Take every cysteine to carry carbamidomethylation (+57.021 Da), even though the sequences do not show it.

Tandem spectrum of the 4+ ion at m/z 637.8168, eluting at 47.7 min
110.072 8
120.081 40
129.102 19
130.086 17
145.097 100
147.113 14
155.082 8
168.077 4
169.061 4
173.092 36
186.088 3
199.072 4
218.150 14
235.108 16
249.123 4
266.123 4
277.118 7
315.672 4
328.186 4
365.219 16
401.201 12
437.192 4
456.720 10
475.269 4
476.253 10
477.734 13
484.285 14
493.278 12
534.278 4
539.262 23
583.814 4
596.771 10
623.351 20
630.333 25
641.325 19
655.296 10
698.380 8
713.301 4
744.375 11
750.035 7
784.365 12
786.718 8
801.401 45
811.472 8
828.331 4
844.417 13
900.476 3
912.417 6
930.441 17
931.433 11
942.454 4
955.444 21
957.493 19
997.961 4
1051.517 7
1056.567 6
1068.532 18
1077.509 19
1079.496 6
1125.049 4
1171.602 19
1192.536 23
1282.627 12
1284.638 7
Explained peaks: y1 +K 147.113, y2 +A 218.150, y3 +F 365.219, y4 +Q 493.278, y5 +H 630.333, y5++ 315.672, y6 +N 744.375, y7 +G 801.401, y7++ 401.201, y8 +E 930.441, y9 +F 1077.509, y9++ 539.262, y10 +D 1192.536, y10++ 596.771, y20+++ 750.035, b2 +TA 173.092, y1-H2O 129.102, y1-NH3 130.086, y4-H2O 475.269, y4-NH3 476.253, y7-NH3 784.365, y8-H2O 912.417, y8-H2O++ 456.720, b2-H2O 155.082, a2 145.097, int(QG) 186.088, int(FE-CO) 249.123, int(HQ) 266.123, int(FE) 277.118, int(VDL) 328.186, int(GNHQ) 437.192, int(LRVD) 484.285, imm. H 110.072, imm. F 120.081
Peptide: TAQGSSELRVDLVDFEGNHQFAK (confident, 99%)
PTMs: none
Error: +1.1 ppm
Intensity explained: 67%
Neutral mass: 2547.238 Da
Order not shown by the fragments: T1-A2, G4-V13

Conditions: The sample was prepared from Homo sapiens. Peptides were fragmented with HCD.